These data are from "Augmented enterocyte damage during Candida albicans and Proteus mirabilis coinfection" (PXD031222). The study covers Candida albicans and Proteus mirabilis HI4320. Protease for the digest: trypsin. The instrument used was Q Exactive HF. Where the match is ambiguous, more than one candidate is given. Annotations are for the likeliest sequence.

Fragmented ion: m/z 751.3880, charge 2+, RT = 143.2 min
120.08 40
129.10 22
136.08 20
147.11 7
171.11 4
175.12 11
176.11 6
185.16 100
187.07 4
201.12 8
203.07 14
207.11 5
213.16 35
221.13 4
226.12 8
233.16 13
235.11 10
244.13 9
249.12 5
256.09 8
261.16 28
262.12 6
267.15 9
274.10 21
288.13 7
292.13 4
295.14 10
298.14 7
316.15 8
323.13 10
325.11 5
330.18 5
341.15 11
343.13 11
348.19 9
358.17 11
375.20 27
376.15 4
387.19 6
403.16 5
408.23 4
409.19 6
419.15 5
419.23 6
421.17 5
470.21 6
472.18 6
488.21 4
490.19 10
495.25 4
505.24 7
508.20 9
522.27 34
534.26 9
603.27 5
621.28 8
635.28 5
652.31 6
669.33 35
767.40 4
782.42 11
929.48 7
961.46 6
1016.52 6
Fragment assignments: [(120.08, "F immonium"), (129.10, "y1-H2O"), (147.11, "y1"), (185.16, "a2"), (187.07, "DA internal"), (201.12, "LS internal"), (203.07, "SD internal"), (207.11, "SF-CO internal"), (213.16, "b2"), (235.11, "SF internal"), (244.13, "y2-NH3"), (256.09, "SDA-H2O internal"), (261.16, "y2"), (262.12, "FN internal"), (267.15, "FF-CO internal"), (274.10, "SDA internal"), (295.14, "FF internal"), (330.18, "SFI-H2O internal"), (348.19, "SFI internal"), (358.17, "y3-NH3"), (375.20, "y3"), (387.19, "LSDA internal"), (408.23, "FIF internal"), (409.19, "FFN internal"), (419.23, "ASFI internal"), (421.17, "DASF internal"), (505.24, "y4-NH3"), (522.27, "y4"), (652.31, "y5-NH3"), (669.33, "y5"), (782.42, "y6"), (929.48, "y7"), (1016.52, "y8")]
Putative peptide: VLSDASFIFFNNK (0.99)
Modified residues: none
Elemental formula: C71H104N16O20
Calculated monoisotopic mass: 1500.7613 Da
Matched intensity: 70%
Bonds covered: 9 of 12
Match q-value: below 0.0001
Precursor neutral mass: 1500.761 Da
Order taken from the database: V1-L2, S3-A5